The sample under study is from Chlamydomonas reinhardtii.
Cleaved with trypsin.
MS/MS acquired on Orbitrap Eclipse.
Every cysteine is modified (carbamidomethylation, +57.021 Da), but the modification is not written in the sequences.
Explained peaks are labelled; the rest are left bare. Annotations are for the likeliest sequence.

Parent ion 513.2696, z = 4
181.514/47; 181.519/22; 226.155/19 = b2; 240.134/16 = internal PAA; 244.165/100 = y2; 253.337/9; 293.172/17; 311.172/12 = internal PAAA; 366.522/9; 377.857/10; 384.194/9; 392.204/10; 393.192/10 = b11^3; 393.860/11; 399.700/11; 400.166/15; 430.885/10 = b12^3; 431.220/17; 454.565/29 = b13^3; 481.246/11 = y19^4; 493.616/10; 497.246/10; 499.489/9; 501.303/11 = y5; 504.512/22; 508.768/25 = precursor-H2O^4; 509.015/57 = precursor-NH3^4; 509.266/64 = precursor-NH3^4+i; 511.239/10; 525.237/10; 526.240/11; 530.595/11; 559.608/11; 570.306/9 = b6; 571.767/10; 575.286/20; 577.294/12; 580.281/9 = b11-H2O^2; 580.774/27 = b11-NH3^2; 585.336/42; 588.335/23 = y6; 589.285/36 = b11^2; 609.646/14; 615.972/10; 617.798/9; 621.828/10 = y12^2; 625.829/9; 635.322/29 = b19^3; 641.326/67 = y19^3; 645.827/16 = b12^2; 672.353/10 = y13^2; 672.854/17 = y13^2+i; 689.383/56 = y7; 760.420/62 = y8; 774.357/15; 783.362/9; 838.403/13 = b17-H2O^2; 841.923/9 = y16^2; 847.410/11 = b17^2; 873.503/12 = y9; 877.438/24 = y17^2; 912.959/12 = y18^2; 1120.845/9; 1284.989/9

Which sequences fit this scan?
KPAAAMHTMTHLATSGSLPK
Conf.: high, 99%
Other contenders: none